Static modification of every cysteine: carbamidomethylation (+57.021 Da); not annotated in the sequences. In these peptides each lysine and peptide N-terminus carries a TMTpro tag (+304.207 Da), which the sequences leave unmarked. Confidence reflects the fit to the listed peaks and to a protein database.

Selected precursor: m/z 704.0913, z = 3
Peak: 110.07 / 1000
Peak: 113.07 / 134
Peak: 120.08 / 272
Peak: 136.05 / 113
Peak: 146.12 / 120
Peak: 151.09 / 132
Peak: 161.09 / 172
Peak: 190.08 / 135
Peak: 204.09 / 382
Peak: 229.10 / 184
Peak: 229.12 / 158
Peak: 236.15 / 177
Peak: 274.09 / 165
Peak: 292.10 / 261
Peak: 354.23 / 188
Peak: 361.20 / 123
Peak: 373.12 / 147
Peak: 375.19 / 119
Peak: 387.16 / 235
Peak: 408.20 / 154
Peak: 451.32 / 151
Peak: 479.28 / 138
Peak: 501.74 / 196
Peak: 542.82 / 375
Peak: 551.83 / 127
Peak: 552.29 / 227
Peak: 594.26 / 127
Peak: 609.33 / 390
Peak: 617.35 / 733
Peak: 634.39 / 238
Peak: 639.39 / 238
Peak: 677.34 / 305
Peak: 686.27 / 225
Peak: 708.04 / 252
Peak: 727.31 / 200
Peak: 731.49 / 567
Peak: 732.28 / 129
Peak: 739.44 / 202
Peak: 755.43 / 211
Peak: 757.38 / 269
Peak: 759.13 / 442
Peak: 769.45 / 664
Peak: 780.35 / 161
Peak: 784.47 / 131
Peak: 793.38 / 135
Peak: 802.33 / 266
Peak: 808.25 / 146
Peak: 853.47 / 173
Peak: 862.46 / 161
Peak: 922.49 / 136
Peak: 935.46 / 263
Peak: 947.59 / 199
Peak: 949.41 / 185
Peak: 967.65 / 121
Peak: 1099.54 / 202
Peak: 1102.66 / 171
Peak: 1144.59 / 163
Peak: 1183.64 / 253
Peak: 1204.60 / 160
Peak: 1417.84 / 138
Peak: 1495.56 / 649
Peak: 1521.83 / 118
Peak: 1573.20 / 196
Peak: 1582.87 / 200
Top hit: LSLIFSHMLAELK
Match confidence: 80%
Other contenders: LSLIFSHMLAEIK (10%)
The sequence fits with Ile and with Leu.
Fragment annotation (best match):
ion	m/z
imm. H	110.07
imm. F	120.08
y1	451.32
b7-H2O++	542.82
b7++	551.83
b8++	617.35
b4	731.49
b6-H2O	947.59
b7	1102.66
b10	1417.84

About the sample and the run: Material from Homo sapiens was analysed. Conditions of this sample: run type: fraction series; material: spinal cord tissue; extract: high-pH reversed-phase peptide fraction; fraction: 62. For digestion, trypsin was used. How were the spectra acquired? On Orbitrap Astral, using HCD.